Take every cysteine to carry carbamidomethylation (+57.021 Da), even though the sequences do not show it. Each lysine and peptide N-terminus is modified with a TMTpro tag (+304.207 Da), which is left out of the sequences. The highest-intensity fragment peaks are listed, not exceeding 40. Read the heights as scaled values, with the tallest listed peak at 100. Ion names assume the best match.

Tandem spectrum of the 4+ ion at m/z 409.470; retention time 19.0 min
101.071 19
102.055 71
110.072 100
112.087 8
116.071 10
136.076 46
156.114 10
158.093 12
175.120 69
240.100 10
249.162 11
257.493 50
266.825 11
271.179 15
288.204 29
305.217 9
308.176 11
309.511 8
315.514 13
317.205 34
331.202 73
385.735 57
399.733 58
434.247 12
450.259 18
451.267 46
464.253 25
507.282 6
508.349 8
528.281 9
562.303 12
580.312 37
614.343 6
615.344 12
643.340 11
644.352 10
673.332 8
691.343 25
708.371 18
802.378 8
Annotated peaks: y_1 +R 175.120, y_2 +I 288.204, y_3 +Y 451.267, y_4 +E 580.312, y_5 +Q 708.371, b_3²⁺ +RAE 331.202, b_4²⁺ +H 399.733, b_4³⁺ 266.825, b_5²⁺ +E 464.253, b_6²⁺ +Q 528.281, y_1-NH3 158.093, y_2-NH3 271.179, y_4-H2O 562.303, y_5-NH3 691.343, immonium Q 101.071, immonium E 102.055, immonium H 110.072, immonium R-NH3 112.087, immonium Y 136.076, tag ion 305.217
Candidates: {"RAEHEQEYIR": "99%"}
Mods: only the fixed ones; Calculated mass: 1633.8497 Da; Bond coverage: 7 of 9; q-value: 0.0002; Protein match: non-specific serine/threonine protein kinase (Tnik, B2RY17); Location: 439-448; Organism: Mus musculus; Neutral mass: 1633.851 Da; Residues the ladder does not order: R1-E3

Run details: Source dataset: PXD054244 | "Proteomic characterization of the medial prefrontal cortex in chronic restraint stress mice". In terms of species, the sample is from Mus musculus. Peptides were generated by digestion with trypsin. Instrument of acquisition: Orbitrap Fusion Lumos.